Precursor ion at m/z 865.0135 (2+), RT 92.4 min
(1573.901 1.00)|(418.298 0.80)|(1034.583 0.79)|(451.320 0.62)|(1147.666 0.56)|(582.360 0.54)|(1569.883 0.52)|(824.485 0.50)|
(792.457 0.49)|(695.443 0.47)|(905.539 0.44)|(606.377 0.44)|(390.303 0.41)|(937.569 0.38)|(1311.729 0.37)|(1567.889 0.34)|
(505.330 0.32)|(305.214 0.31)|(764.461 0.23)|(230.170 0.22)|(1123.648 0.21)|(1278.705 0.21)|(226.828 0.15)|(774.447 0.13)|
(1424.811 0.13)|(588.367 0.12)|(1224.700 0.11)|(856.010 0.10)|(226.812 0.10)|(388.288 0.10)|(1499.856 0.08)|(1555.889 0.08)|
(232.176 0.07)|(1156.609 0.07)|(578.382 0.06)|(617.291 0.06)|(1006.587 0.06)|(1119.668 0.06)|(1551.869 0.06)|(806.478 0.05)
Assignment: (+304.21)-ISTWLELMK(+304.21) (high)
Modifications: a TMTpro tag on the N-terminus and a TMTpro tag on K9; Molecular formula: C68[13C]14H135N13[15N]4O20S; Calculated monoisotopic mass: 1728.0141 Da; Explained intensity: 75%; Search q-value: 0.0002; Measured neutral mass: 1728.012 Da; Order taken from the database: none
Labelled peaks:
451.32,y(1)
582.36,y(2)
695.44,y(3)
824.49,y(4)
937.57,y(5)
1123.65,y(6)
1224.70,y(7)
1311.73,y(8)
418.30,b(1)
505.33,b(2)
606.38,b(3)
792.46,b(4)
905.54,b(5)
1034.58,b(6)
1147.67,b(7)
1278.71,b(8)
806.48,y(4)-18
588.37,b(3)-18
774.45,b(4)-18
390.30,a(1)
578.38,a(3)
764.46,a(4)
1006.59,a(6)
1119.67,a(7)
856.01,parent-18^2
305.21,intact tag

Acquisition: Peptides were generated by digestion with trypsin. Instrument of acquisition: Orbitrap Fusion Lumos.